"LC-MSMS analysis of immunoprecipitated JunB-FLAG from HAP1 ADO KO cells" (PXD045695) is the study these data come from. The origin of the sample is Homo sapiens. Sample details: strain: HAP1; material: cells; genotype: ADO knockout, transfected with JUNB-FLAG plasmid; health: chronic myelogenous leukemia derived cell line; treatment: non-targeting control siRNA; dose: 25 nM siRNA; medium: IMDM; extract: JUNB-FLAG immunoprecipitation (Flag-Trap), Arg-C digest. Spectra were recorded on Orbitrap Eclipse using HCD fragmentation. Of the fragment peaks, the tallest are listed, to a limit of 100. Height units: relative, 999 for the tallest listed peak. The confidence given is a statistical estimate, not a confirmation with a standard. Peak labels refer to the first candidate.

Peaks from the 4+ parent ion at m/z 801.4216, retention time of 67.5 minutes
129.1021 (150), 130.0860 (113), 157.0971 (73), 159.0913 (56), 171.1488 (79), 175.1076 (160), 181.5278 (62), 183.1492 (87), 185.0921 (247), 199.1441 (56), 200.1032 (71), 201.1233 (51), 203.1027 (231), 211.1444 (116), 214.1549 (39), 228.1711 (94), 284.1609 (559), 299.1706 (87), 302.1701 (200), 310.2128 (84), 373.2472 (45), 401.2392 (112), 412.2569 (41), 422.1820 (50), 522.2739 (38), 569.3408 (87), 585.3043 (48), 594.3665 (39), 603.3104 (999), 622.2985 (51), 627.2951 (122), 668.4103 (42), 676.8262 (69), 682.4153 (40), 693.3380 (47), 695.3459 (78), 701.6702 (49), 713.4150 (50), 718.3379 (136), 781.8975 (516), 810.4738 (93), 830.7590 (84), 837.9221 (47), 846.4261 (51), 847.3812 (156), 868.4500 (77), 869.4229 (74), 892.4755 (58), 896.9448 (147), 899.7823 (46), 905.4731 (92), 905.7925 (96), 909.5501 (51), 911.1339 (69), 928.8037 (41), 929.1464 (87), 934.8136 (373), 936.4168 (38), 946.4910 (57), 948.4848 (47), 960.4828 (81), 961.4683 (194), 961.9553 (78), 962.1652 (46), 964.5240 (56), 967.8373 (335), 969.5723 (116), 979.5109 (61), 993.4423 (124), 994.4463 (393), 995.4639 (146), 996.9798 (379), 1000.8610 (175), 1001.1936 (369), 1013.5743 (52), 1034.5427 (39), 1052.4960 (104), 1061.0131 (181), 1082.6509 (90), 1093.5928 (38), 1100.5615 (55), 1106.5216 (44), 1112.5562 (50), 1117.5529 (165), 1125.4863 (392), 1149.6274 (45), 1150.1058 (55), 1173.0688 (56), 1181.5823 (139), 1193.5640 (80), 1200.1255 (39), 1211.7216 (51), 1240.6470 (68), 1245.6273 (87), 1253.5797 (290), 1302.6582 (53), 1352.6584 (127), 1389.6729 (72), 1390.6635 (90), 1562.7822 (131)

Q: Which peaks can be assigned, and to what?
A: y(5) (603.3104) | y(6) +D (718.3379) | y(7) +E (847.3812) | y(8) +F (994.4463) | y(9) +M (1125.4863) | y(10) +K (1253.5797) | y(10)^2 (627.2951) | y(11) +V (1352.6584) | y(11)^2 (676.8262) | y(13) +PI (1562.7822) | y(13)^2 (781.8975) | y(14)^2 +E (846.4261) | y(15)^2 +T (896.9448) | y(16)^2 +E (961.4683) | y(17)^2 +A (996.9798) | y(18)^2 +Q (1061.0131) | y(19)^2 +L (1117.5529) | y(20)^2 +Q (1181.5823) | y(21)^2 +K (1245.6273) | y(21)^3 (830.7590) | y(22)^3 +L (868.4500) | y(23)^3 +Q (911.1339) | y(24)^3 +A (934.8136) | y(25)^3 +V (967.8373) | y(26)^3 +V (1000.8610) | y(27)^3 +T (1034.5427) | b(2) +TT (203.1027) | b(3) +V (302.1701) | b(4) +V (401.2392) | b(7) +AQL (713.4150) | b(9) +KQ (969.5723) | b(10) +L (1082.6509) | y(5)-H2O (585.3043) | y(18)-NH3^2 (1052.4960) | y(20)-NH3^2 (1173.0688) | b(2)-H2O (185.0921) | b(3)-H2O (284.1609) | b(8)-H2O^2 (412.2569) | a(2) (175.1076) | a(4) (373.2472) | VV-CO internal (171.1488) | PI-CO internal (183.1492) | VV internal (199.1441) | AQ internal (200.1032) | TV internal (201.1233) | PI internal (211.1444) | VK internal (228.1711) | VAQ internal (299.1706) | PIV internal (310.2128) | y(26)^3 13C (1001.1936)

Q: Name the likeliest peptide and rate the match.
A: TTVVAQLKQLQAETEPIVKMFEDPETTR [near certain, 99%]